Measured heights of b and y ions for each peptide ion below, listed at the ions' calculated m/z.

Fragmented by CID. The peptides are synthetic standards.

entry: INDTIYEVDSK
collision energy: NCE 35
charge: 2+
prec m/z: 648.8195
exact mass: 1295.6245
mz            norm. int.    assignment
228.134       7.6           b2
234.145       10.5          y2
289.145       0.2           y5++
343.161       8.0           b3
349.172       12.2          y3
427.219       10.7          y7++
444.209       13.4          b4
448.240       12.3          y4
535.256       1.4           y9++
557.293       13.1          b5
577.283       20.6          y5
592.278       11.9          y10++
720.356       2.5           b6
740.346       100.0         y6
849.399       11.2          b7
853.430       42.1          y7
948.467       6.2           b8
954.478       24.8          y8
1063.494      17.7          b9
1069.505      47.0          y9
1150.526      3.5           b10
1183.548      9.1           y10

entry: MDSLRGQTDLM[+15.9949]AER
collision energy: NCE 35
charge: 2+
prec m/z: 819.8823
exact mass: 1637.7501
mz            norm. int.    assignment
247.075       0.1           b2
304.162       0.1           y2
334.107       0.1           b3
375.199       0.3           y3
426.200       0.1           y7++
445.213       0.1           b8++
447.191       0.1           b4
490.229       0.1           y8++
502.727       0.1           b9++
522.234       0.1           y4
559.269       0.2           b10++
596.791       0.3           y10++
603.292       1.2           b5
635.318       6.0           y5
653.333       0.5           y11++
660.313       0.3           b6
668.305       0.3           b12++
696.849       20.0          y12++
750.345       0.5           y6
754.362       0.2           y13++
788.372       100.0         b7
851.393       0.2           y7
889.420       0.2           b8
979.451       0.1           y8
1004.447      11.4          b9
1036.473      1.5           y9
1117.531      0.6           b10
1192.574      0.1           y10
1264.566      0.4           b11
1335.603      0.2           b12
1392.690      0.1           y12
1464.646      1.2           b13
1507.717      0.1           y13

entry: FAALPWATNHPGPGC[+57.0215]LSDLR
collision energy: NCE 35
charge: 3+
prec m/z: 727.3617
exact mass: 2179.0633
mz            norm. int.    assignment
219.113       1.8           b2
288.203       1.2           y2
290.150       6.0           b3
302.177       0.4           y5++
382.192       0.1           y6++
403.230       6.0           y3
403.234       6.0           b4
410.703       0.2           y7++
459.229       0.3           y8++
487.740       0.3           y9++
490.262       0.1           y4
500.287       1.1           b5
536.266       1.3           y10++
555.280       0.4           b10++
603.346       0.7           y5
603.806       0.7           b11++
632.317       0.8           b12++
661.817       2.1           y12++
680.844       1.5           b13++
686.366       1.7           b6
709.354       12.7          b14++
712.341       4.5           y13++
747.860       1.4           y14++
757.403       0.6           b7
789.370       0.4           b15++
820.398       3.1           y7
840.899       2.4           y15++
845.912       0.7           b16++
858.451       1.0           b8
889.426       100.0         y16++
889.428       100.0         b17++
917.451       0.3           y8
945.968       6.9           y17++
946.941       3.3           b18++
972.494       0.3           b9
974.472       0.2           y9
981.486       16.8          y18++
1017.005      1.1           y19++
1071.525      0.7           y10
1109.553      0.8           b10
1206.605      0.1           b11
1208.584      0.3           y11
1263.627      0.2           b12
1322.627      0.2           y12
1360.680      0.1           b13

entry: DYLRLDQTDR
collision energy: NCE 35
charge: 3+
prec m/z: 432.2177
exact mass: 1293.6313
mz            norm. int.    assignment
175.119       1.2           y1
196.100       0.3           y3++
260.130       1.8           y4++
274.645       0.9           b4++
279.098       26.0          b2
290.146       1.4           y2
317.643       1.3           y5++
331.187       1.8           b5++
374.185       2.7           y6++
388.701       4.6           b6++
391.194       6.8           y3
392.182       4.6           b3
452.236       20.1          y7++
452.730       20.1          b7++
503.254       0.9           b8++
508.778       100.0         y8++
519.252       5.7           y4
548.283       2.1           b4
560.767       0.4           b9++
590.309       1.3           y9++
634.279       1.5           y5
661.367       0.7           b5
747.363       0.6           y6
776.394       1.1           b6
904.452       0.1           b7

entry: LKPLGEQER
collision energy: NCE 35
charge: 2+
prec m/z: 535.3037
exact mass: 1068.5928
mz            norm. int.    assignment
175.119       0.4           y1
242.186       14.9          b2
255.176       0.1           b5++
281.135       0.1           y4++
304.162       0.4           y2
339.239       0.3           b3
366.188       0.1           y6++
414.714       24.2          y7++
432.220       0.7           y3
448.248       0.1           b8++
452.323       0.5           b4
478.762       1.7           y8++
509.345       0.3           b5
561.263       0.9           y4
618.284       4.9           y5
638.387       0.7           b6
731.368       1.6           y6
766.446       0.2           b7
828.421       100.0         y7
895.488       0.9           b8

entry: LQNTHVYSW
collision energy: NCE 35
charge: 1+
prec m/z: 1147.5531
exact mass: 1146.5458
mz            norm. int.    assignment
356.193       0.5           b3
457.241       1.5           b4
554.261       0.2           y4
594.299       21.4          b5
691.320       11.3          y5
693.368       100.0         b6
792.367       4.1           y6
856.431       59.2          b7
906.410       11.7          y7
943.463       54.9          b8
1034.469      1.1           y8

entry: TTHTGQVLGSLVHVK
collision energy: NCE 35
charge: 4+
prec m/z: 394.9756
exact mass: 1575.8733
mz            norm. int.    assignment
128.418       0.1           y3+++
147.113       1.6           y1
161.441       0.1           y4+++
170.584       0.1           b3++
192.124       1.0           y3++
199.136       0.2           y5+++
203.103       0.6           b2
221.108       0.2           b4++
228.146       0.6           y6+++
241.658       1.7           y4++
246.181       2.9           y2
247.154       0.5           y7+++
249.619       1.9           b5++
284.848       21.0          y8+++
298.200       4.2           y5++
341.716       7.2           y6++
360.557       1.0           y10+++
363.182       17.4          b7++
370.227       100.0         y7++
379.564       7.6           y11+++
383.240       7.1           y3
413.247       2.5           y12+++
419.725       7.2           b8++
426.769       56.4          y8++
441.209       0.9           b4
444.574       0.9           b13+++
448.235       1.1           b9++
458.933       5.1           y13+++
476.303       20.9          y9++
482.309       12.0          y4
491.751       2.4           b10++
492.616       9.6           y14+++
498.231       1.0           b5
540.332       2.3           y10++
548.293       1.7           b11++
568.843       0.5           y11++
595.393       4.4           y5
619.367       0.6           y12++
626.289       13.5          b6
666.357       0.4           b13++
682.425       2.8           y6
687.896       0.1           y13++
725.358       13.1          b7
738.420       0.1           y14++
739.446       8.8           y7
838.442       0.1           b8
852.530       0.4           y8
895.463       0.1           b9
951.599       0.1           y9
982.495       0.1           b10
1095.579      0.1           b11

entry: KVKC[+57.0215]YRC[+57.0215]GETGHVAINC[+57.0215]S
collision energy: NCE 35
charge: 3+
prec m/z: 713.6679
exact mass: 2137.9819
mz            norm. int.    assignment
228.171       2.8           b2
258.652       0.2           b4++
266.081       10.4          y2
340.183       0.5           b5++
356.266       3.8           b3
380.123       9.9           y3
400.690       1.4           y7++
418.234       6.0           b6++
429.200       0.3           y8++
493.208       8.4           y4
498.249       0.4           b7++
516.296       0.3           b4
544.245       3.0           y10++
564.245       12.5          y5
591.281       9.9           b9++
652.772       10.7          y12++
663.313       10.5          y6
670.316       16.0          b11++
730.822       5.3           y13++
738.845       32.9          b12++
788.380       59.4          b13++
800.372       1.3           y7
823.898       71.7          b14++
857.393       4.3           y8
880.440       100.0         b15++
892.369       3.0           y15++
937.462       82.1          b16++
956.417       29.8          y16++
958.441       3.1           y9
995.491       1.0           b7
1005.951      20.9          y17++
1017.477      9.8           b17++
1052.513      0.3           b8
1181.555      2.0           b9
1282.603      0.2           b10
1304.536      0.6           y12

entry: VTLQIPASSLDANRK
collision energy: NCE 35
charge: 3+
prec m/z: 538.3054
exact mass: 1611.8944
mz            norm. int.    assignment
201.123       10.5          b2
209.132       0.3           y3++
244.651       1.6           y4++
302.164       0.7           y5++
303.214       0.5           y2
314.207       1.6           b3
402.222       1.1           y7++
417.257       1.0           y3
442.266       8.8           b4
445.738       3.4           y8++
481.257       3.7           y9++
488.294       0.5           y4
529.783       59.3          y10++
555.350       5.7           b5
586.325       31.6          y11++
603.321       1.6           y5
650.354       48.8          y12++
652.403       2.5           b6
706.896       100.0         y13++
723.440       0.8           b7
733.902       1.3           b14++
757.420       35.5          y14++
803.437       0.7           y7
810.472       0.3           b8
890.469       0.7           y8
897.504       0.1           b9
961.506       0.1           y9
1058.559      0.6           y10
1171.643      0.2           y11

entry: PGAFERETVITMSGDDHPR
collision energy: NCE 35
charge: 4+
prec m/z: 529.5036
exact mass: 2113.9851
mz            norm. int.    assignment
155.081       4.4           b2
175.119       15.0          y1
175.424       15.0          y4+++
205.119       15.9          y3++
213.766       0.9           y5+++
226.119       11.5          b3
232.774       4.7           y6+++
262.632       19.1          y4++
272.172       52.3          y2
305.464       1.7           y8+++
320.146       6.0           y5++
329.669       8.5           b6++
339.147       6.1           y9+++
348.657       22.2          y6++
373.187       10.3          b4
376.842       3.8           y10+++
392.173       48.8          y7++
394.190       11.0          b7++
409.231       30.9          y3
409.864       12.8          y11+++
443.547       8.3           y12+++
444.714       30.2          b8++
457.693       46.0          y8++
486.561       23.1          y13+++
494.248       43.9          b9++
502.230       22.9          b5
508.217       91.6          y9++
550.790       45.4          b10++
564.759       37.2          y10++
581.609       9.8           y15+++
601.314       41.0          b11++
614.293       20.3          y11++
615.281       24.4          b17+++
639.284       21.1          y5
654.311       43.5          y17+++
658.331       16.2          b6
666.834       10.2          b12++
673.318       100.0         y18+++
696.306       45.0          y6
710.350       9.1           b13++
729.338       14.6          y13++
783.338       63.2          y7
787.373       5.8           b7
796.375       15.2          b15++
807.389       3.1           y14++
853.888       14.7          b16++
888.421       7.3           b8
914.378       15.9          y8
922.418       1.4           b17++
945.444       2.1           y16++
980.963       0.1           y17++
987.489       19.1          b9
1009.473      0.4           y18++
1015.426      9.1           y9
1100.573      9.9           b10
1128.510      1.5           y10
1201.621      1.9           b11
1332.662      0.4           b12

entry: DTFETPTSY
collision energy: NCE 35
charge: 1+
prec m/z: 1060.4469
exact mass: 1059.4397
mz            norm. int.    assignment
364.150       0.3           b3
370.161       1.6           y3
467.214       100.0         y4
493.193       1.6           b4
568.261       21.2          y5
594.241       15.0          b5
691.293       1.4           b6
697.304       3.8           y6
792.341       8.6           b7
844.372       9.0           y7
879.373       41.1          b8
945.420       0.8           y8